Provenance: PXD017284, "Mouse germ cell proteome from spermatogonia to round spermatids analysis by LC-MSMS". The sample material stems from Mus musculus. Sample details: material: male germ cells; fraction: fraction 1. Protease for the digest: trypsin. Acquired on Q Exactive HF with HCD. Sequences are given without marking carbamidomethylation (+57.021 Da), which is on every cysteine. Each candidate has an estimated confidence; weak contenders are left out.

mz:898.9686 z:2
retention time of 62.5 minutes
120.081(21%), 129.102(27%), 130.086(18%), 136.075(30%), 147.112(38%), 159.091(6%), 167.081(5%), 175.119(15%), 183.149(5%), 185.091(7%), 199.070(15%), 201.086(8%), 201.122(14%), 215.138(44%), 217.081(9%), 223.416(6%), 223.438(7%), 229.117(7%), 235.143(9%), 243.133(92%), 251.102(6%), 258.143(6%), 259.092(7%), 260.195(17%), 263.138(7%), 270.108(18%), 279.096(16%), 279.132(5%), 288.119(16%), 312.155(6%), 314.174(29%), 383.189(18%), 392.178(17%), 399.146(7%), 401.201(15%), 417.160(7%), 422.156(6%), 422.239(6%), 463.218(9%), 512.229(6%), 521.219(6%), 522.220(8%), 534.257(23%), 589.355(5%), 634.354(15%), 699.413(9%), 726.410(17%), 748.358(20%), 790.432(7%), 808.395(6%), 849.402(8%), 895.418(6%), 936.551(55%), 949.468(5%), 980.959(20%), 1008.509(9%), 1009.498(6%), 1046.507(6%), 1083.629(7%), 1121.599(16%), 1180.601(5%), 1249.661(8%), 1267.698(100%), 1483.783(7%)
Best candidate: IEASEPSFPLHESILK
Match confidence: 99%
Next best: none in contention
Monoisotopic mass: 1795.9356 Da; Precursor error: -7.2 ppm; Explained intensity: 64%; Cleavages seen: 10 of 15; Protein match: Lamina-associated polypeptide 2, isoforms alpha/zeta (Tmpo, Q61033); Organism: Mus musculus; Order not fixed by the main ion series: I1-E2, P6-S7, P9-L10, E12-I14
Identified fragments: 120.081 [Imm-F], 129.102 [y1-H2O], 130.086 [y1-NH3], 147.112 [y1], 167.081 [internal-PS-H2O], 185.091 [internal-PS], 199.070 [internal-SE-H2O], 201.086 [internal-EA], 201.122 [internal-SI], 215.138 [a2], 217.081 [internal-SE], 243.133 [b2], 260.195 [y2], 270.108 [internal-EAS-H2O], 288.119 [internal-EAS], 314.174 [b3], 383.189 [b4-H2O], 401.201 [b4], 417.160 [internal-EASE], 512.229 [b5-H2O], 589.355 [y5], 634.354 [y11 2+], 726.410 [y6], 936.551 [y8], 1083.629 [y9], 1267.698 [y11], 1483.783 [y13]